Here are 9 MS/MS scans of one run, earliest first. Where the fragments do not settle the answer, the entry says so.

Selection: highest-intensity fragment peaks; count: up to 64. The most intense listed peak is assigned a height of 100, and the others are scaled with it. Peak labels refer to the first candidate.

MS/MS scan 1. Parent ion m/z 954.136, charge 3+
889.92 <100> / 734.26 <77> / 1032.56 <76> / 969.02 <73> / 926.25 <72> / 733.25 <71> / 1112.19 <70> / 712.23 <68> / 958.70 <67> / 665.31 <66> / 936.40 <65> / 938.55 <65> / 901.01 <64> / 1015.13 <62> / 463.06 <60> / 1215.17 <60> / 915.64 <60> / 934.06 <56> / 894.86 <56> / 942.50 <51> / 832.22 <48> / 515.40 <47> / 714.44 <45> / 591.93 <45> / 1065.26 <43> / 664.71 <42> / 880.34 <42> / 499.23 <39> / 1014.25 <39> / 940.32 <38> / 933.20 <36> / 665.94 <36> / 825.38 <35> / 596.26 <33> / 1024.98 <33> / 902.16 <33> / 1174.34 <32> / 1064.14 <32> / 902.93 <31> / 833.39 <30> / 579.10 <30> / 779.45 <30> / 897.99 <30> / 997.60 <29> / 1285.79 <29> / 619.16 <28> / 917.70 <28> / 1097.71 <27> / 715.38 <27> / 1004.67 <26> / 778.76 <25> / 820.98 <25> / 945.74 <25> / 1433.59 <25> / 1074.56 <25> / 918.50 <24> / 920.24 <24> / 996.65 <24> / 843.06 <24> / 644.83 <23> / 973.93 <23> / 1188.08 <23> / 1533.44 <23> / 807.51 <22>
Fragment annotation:
| m/z | ion |
|---|---|
| 733.25 | y6+ |
| 832.22 | y7+ |
| 515.40 | b3+ |
| 714.44 | b12++ |
| 1065.26 | y19++ |
| 1014.25 | b17++ |
| 596.26 | y5+ |
| 1064.14 | b18++ |
| 833.39 | y7+ isotope |
| 778.76 | b13++ |
| 996.65 | b8+ |
Best candidate: [+229.1629]-GIDSEGHAANFVETEQIVHYSGNR at M+1
Probability: 0.90
Other candidates: [+229.1629]-GIDSEGHAANFVETEQ[+0.9840]IVHYSGNR (0.05)
The 1 Da shift has two readings: isotope or deamidation.
Chemical formula: C120[13C]4H188N35[15N]O42
Explained intensity: 16%
Species: Mus musculus

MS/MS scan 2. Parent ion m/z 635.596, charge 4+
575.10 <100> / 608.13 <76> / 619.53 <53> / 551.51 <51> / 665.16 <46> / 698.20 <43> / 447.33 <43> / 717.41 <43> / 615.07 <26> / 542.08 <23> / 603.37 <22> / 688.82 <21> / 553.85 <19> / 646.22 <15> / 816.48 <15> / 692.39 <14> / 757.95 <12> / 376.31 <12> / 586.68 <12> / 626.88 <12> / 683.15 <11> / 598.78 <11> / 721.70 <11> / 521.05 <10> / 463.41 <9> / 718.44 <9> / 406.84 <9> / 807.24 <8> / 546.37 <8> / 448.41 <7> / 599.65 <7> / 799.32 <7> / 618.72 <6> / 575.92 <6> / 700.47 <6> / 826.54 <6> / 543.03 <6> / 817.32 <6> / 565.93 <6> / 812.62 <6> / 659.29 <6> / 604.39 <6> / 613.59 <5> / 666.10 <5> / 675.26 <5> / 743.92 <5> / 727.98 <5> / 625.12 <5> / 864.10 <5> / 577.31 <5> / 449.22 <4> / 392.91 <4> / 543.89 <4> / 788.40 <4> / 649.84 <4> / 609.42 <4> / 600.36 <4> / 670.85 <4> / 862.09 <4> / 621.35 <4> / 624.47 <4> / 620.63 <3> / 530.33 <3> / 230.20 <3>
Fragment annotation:
| m/z | ion |
|---|---|
| 575.10 | b13+++ |
| 608.13 | b14+++ |
| 551.51 | b12+++ |
| 665.16 | b16+++ |
| 698.20 | b17+++ |
| 447.33 | y2+ |
| 717.41 | y5+ |
| 603.37 | y4+ |
| 816.48 | y6+ |
| 757.95 | b11++ |
| 376.31 | y1+ |
| 721.70 | b18+++ |
| 463.41 | b6++ |
| 718.44 | y5+ isotope |
| 406.84 | b5++ |
| 546.37 | y3+ |
| 448.41 | y2+ isotope |
| 826.54 | b12++ |
| 817.32 | y6+ isotope |
| 675.26 | b4+ |
| 864.10 | y14++ |
| 670.85 | y11++ |
| 862.09 | b13++ |
| 621.35 | y10++ |
Best candidate: [+229.1629]-INM[+15.9949]AHLC[+57.0215]IVGC[+57.0215]HAVNGVAK[+229.1629] at M+1
Probability: 0.99
Chemical formula: C103[13C]8H186N30[15N]2O29S3
Explained intensity: 60%
Species: Mus musculus

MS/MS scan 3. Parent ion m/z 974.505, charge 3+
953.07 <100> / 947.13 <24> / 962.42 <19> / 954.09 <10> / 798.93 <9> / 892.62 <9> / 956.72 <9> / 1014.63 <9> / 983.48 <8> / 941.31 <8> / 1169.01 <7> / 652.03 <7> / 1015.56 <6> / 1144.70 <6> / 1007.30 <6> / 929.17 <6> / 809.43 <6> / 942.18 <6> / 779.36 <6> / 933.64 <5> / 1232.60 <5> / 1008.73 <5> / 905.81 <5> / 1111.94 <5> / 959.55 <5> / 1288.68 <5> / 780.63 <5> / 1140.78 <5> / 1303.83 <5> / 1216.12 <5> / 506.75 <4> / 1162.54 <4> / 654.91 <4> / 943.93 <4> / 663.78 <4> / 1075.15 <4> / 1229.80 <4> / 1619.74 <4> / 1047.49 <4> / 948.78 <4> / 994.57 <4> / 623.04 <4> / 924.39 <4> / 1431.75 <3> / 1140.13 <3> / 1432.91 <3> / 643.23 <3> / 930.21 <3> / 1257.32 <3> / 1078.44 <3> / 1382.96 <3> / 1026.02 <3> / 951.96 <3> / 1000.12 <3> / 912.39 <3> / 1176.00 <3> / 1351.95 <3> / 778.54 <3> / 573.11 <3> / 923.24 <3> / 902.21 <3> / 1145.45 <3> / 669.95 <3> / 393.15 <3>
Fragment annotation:
| m/z | ion |
|---|---|
| 892.62 | y8+ |
| 1014.63 | b16++ |
| 941.31 | b6+ |
| 652.03 | y12++ |
| 1144.70 | y10+ |
| 942.18 | b6+ isotope |
| 779.36 | y7+ |
| 1288.68 | b21++ |
| 506.75 | b7++ |
| 924.39 | b6-NH3+ |
| 1431.75 | y13+ |
| 1140.13 | b18++ |
| 1432.91 | y13+ isotope |
Best candidate: [+229.1629]-HAM[+15.9949]NLEAVNTYEGTHDIHALILGR at M+1
Probability: 0.98
Chemical formula: C124[13C]4H203N36[15N]O39S
Explained intensity: 17%
Species: Mus musculus

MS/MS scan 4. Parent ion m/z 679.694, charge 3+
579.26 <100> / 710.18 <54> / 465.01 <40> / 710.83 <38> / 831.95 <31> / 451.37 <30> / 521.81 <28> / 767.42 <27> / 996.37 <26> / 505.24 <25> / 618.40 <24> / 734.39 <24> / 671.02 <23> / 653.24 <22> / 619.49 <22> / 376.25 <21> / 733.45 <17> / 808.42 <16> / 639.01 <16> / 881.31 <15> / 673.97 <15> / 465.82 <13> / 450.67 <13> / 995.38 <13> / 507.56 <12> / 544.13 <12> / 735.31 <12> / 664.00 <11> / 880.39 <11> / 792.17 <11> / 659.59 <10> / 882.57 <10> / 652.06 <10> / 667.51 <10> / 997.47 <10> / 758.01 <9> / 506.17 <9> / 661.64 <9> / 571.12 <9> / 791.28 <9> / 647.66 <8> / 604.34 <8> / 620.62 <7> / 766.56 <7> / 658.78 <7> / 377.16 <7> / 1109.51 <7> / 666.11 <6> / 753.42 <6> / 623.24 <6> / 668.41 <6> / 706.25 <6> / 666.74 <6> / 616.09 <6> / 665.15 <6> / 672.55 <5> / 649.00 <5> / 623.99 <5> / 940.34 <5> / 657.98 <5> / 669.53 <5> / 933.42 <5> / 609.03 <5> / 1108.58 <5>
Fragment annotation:
| m/z | ion |
|---|---|
| 579.26 | b8++ |
| 710.18 | b10++ |
| 465.01 | b6++ |
| 505.24 | y2+ |
| 618.40 | y3+ |
| 734.39 | b4+ |
| 376.25 | y1+ |
| 733.45 | y4+ |
| 995.38 | y6+ |
| 735.31 | b4+ isotope |
| 880.39 | y5+ |
| 652.06 | y9++ |
| 506.17 | y2+ isotope |
| 791.28 | b5+ |
| 766.56 | b11++ |
| 377.16 | y1+ isotope |
| 623.24 | y8++ |
| 1108.58 | y7+ |
Best candidate: [+229.1629]-GHFYGHLDFDLEK[+229.1629] at M+1
Probability: 0.99
Chemical formula: C90[13C]8H140N20[15N]2O25
Explained intensity: 41%
Species: Mus musculus

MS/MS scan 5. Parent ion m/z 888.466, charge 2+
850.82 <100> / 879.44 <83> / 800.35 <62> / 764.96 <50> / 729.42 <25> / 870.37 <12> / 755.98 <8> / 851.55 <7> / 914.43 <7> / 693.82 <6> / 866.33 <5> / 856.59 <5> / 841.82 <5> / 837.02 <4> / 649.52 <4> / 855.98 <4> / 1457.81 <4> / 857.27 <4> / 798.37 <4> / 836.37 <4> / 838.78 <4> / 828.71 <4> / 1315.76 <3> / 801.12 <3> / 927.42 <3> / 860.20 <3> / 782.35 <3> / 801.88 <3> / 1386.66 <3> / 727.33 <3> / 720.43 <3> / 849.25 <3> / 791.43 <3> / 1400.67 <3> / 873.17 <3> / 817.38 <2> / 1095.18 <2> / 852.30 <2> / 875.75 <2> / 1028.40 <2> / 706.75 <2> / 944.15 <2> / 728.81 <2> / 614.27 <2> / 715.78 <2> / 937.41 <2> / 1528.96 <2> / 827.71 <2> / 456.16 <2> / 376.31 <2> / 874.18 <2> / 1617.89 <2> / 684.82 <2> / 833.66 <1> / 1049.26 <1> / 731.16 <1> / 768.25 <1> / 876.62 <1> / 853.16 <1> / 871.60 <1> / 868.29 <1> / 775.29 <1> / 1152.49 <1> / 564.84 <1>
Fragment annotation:
| m/z | ion |
|---|---|
| 879.44 | precursor-H2O++ |
| 729.42 | y16-H2O++ or b13++ |
| 798.37 | b6+ |
| 1315.76 | b11+ |
| 927.42 | b7+ |
| 1386.66 | b12+ |
| 727.33 | b5+ |
| 849.25 | y10+ |
| 1028.40 | b8+ |
Best candidate: [+229.1629]-AVLDVAETGTEAAAATG
Probability: 0.95
Chemical formula: C72[13C]4H127N18[15N]O29
Explained intensity: 26%

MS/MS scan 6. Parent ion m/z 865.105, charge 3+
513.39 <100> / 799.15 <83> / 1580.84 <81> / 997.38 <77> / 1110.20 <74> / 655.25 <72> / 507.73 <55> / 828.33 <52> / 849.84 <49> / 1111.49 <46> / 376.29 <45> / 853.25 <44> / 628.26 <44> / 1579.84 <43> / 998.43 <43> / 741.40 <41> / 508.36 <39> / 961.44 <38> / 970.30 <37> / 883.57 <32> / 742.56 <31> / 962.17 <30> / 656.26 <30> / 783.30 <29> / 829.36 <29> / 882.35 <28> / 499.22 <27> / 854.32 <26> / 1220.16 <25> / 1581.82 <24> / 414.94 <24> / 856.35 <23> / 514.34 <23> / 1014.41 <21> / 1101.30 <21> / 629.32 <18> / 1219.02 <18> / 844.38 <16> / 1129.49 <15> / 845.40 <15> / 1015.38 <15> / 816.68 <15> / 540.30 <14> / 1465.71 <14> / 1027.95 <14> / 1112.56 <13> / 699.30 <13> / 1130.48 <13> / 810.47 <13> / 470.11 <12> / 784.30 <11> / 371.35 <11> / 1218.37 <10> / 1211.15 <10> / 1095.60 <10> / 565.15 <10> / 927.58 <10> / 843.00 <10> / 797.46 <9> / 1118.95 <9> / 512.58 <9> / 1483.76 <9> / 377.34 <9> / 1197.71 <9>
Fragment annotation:
| m/z | ion |
|---|---|
| 513.39 | y2+ |
| 799.15 | y12++ |
| 997.38 | b6+ |
| 655.25 | b3+ |
| 507.73 | y6++ |
| 828.33 | y5+ |
| 376.29 | y1+ |
| 628.26 | y3+ |
| 1579.84 | b12+ |
| 998.43 | b6+ isotope |
| 741.40 | y4+ |
| 970.30 | y15++ |
| 883.57 | b13++ |
| 656.26 | b3+ isotope |
| 783.30 | b4+ |
| 829.36 | y5+ isotope |
| 882.35 | b5+ |
| 414.94 | y5++ |
| 856.35 | y13++ |
| 514.34 | y2+ isotope |
| 1014.41 | y6+ |
| 1101.30 | y17++ |
| 629.32 | y3+ isotope |
| 1129.49 | y7+ |
| 1015.38 | y6+ isotope |
| 540.30 | b2+ |
| 1027.95 | y16++ |
| 699.30 | y10++ |
| 1130.48 | y7+ isotope |
| 810.47 | y5-H2O+ |
| 784.30 | b4+ isotope |
| 371.35 | y4++ |
| 1483.76 | y11+ |
| 377.34 | y1+ isotope |
| 1197.71 | b8+ |
Best candidate: [+229.1629]-YFDQVDISN[-17.0265]GLDWSLDHK[+229.1629]
Probability: 0.65
Other candidates: something else (0.35)

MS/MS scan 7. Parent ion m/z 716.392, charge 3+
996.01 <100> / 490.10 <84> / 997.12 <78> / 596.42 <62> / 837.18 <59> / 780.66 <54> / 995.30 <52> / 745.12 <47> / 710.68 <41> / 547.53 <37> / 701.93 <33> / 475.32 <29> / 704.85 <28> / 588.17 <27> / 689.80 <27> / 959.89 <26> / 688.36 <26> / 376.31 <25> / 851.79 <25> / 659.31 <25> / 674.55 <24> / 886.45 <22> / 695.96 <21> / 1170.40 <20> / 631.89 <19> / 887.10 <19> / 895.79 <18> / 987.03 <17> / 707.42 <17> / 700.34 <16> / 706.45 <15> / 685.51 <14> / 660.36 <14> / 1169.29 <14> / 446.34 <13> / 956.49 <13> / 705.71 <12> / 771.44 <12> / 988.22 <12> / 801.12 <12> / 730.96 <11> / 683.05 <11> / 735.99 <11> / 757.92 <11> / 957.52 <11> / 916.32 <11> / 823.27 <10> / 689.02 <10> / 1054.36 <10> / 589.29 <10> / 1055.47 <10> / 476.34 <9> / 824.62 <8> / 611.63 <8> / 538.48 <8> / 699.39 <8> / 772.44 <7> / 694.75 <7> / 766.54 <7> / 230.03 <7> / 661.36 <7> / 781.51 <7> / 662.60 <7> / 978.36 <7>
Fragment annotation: none made
Best candidate: not identified

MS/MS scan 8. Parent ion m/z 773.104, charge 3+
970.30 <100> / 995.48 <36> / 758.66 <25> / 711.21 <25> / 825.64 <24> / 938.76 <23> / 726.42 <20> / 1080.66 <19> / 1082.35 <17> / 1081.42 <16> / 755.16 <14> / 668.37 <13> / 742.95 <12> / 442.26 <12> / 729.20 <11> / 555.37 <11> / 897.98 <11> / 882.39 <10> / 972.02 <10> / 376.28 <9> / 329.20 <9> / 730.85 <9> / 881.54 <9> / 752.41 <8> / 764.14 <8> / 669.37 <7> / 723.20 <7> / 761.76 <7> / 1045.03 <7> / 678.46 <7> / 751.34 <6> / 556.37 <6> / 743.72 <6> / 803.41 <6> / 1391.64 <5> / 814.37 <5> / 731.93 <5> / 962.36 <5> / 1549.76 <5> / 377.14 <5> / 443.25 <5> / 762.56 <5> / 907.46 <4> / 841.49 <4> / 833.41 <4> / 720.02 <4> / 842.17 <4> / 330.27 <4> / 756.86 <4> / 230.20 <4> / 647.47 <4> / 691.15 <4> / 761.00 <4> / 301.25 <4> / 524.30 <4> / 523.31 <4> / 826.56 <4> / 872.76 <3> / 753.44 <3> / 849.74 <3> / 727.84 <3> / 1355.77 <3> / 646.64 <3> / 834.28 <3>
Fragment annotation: none made
Best candidate: unassigned

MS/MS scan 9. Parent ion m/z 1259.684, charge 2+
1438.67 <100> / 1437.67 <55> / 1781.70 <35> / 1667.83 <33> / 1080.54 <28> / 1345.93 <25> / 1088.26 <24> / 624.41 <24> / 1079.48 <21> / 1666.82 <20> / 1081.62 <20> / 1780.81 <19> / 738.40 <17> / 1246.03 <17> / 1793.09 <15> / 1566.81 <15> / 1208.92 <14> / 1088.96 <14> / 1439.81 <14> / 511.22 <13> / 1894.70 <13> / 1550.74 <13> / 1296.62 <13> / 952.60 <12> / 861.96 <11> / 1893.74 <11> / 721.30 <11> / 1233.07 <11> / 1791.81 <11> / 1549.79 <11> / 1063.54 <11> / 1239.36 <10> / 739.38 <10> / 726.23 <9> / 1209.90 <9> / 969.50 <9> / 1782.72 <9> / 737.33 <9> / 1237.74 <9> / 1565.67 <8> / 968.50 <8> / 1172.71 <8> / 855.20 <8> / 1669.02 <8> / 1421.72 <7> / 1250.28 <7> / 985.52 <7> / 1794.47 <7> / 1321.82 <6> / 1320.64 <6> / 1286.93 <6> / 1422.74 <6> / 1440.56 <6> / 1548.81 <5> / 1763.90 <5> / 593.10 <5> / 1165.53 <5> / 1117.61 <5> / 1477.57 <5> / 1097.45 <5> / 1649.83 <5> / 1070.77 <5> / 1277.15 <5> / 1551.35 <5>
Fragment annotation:
| m/z | ion |
|---|---|
| 1437.67 | y12+ |
| 1080.54 | b8+ |
| 1088.26 | y19++ |
| 624.41 | b4+ |
| 1079.48 | y9-NH3+ |
| 1666.82 | y14+ |
| 1081.62 | b8+ isotope |
| 1780.81 | y15+ |
| 511.22 | b3+ |
| 1550.74 | b12+ isotope |
| 952.60 | b7+ |
| 1549.79 | b12+ |
| 1063.54 | b8-NH3+ |
| 726.23 | y6+ |
| 1565.67 | y13+ |
| 968.50 | y8+ |
| 855.20 | y7+ |
| 1421.72 | b11+ |
| 1250.28 | precursor-H2O++ |
| 1422.74 | b11+ isotope |
| 1548.81 | y13-NH3+ |
| 1649.83 | y14-NH3+ |
Best candidate: [+229.1629]-IPALLNTQPMLQLEYTATDR at M+1
Probability: 0.99
Chemical formula: C109[13C]4H186N27[15N]O34S
Explained intensity: 38%
Species: Mus musculus

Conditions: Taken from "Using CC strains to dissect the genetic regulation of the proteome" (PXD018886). Sample from Mus musculus. Experimental condition: material: liver; strain: Collaborative Cross inbred strains (mixed); mixed: 10 Collaborative Cross mice of both sexes plus pooled reference channel. Digestion: trypsin. Spectra were recorded on Orbitrap Fusion Lumos using CID fragmentation. Fragments were measured at unit resolution, so match them within 0.5 m/z.